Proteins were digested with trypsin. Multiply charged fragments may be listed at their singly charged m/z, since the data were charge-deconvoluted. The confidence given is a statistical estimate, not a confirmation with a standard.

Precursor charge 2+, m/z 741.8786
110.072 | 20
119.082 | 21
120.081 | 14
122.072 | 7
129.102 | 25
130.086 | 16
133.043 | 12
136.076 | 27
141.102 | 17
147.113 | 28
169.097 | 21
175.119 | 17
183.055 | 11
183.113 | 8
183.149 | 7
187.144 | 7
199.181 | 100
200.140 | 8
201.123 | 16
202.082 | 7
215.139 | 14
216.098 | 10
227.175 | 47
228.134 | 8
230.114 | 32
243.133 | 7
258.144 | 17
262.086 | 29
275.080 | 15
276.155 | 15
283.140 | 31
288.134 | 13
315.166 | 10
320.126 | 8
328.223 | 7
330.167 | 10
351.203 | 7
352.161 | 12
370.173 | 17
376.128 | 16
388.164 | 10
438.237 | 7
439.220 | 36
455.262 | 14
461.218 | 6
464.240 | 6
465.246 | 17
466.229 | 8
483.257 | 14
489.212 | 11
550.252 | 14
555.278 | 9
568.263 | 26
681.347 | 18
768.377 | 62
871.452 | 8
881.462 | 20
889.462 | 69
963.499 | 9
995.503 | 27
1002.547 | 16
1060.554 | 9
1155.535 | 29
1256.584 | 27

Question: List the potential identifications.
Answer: {"ILTC[+57.0215]NISLEYEK": "99%"}

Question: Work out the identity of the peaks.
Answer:
199.181 a2+
768.377 y6+
227.175 b2+
439.220 y3+
262.086 TC[+57.0215] internal
1155.535 y9+
147.113 y1+
995.503 y8+
136.076 imm(Y)
1256.584 y10+
568.263 y4+
129.102 y1-H2O+
881.462 y7+
681.347 y5+
258.144 y2-H2O+
376.128 TC[+57.0215]N internal
201.123 IS internal
130.086 y1-NH3+
275.080 C[+57.0215]N internal
276.155 y2+
550.252 y4-H2O+
215.139 LT internal
133.043 imm(C(cam))
489.212 LTC[+57.0215]N internal
315.166 NIS internal
330.167 SLE internal
388.164 C[+57.0215]NI internal
228.134 NI internal
183.113 IS-H2O internal
200.140 NI-CO internal
187.144 LT-CO internal
328.223 b3+
243.133 LE internal